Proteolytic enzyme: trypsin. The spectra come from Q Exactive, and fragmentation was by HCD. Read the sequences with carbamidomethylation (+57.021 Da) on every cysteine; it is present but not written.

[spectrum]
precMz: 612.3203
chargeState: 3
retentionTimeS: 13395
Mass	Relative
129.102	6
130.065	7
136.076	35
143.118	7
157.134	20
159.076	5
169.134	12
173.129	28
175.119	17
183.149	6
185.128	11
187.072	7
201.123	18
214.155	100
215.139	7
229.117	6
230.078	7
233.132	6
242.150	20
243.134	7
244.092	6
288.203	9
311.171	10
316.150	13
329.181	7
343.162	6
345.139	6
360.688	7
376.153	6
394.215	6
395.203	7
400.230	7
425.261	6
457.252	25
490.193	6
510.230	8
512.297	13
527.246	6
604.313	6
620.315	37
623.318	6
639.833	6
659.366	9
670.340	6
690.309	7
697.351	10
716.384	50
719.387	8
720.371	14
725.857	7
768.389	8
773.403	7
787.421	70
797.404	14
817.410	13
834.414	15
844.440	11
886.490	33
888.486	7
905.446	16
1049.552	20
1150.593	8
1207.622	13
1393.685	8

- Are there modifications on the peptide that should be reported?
  The answer is no.

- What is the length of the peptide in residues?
  It contains 16 residues.

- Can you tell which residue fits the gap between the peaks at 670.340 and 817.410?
  With a residue mass of 147.068, phenylalanine (F) matches the gap of 147.070.

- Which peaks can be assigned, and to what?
  Y immonium (136.076); y1 (175.119); a2 (215.139); b2 (243.134); y3 (400.230); y4 (457.252); y5 (620.315); b6 (670.340); y6 (719.387); b7 (817.410); y7 (834.414); y8 (905.446)

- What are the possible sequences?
  1) LEAIDQFLADVYGPQR, 0.90

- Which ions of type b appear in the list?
  b2, b6 and b7.

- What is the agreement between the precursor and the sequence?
  With a calculated m/z of 612.3160, the error comes to +7.1 ppm.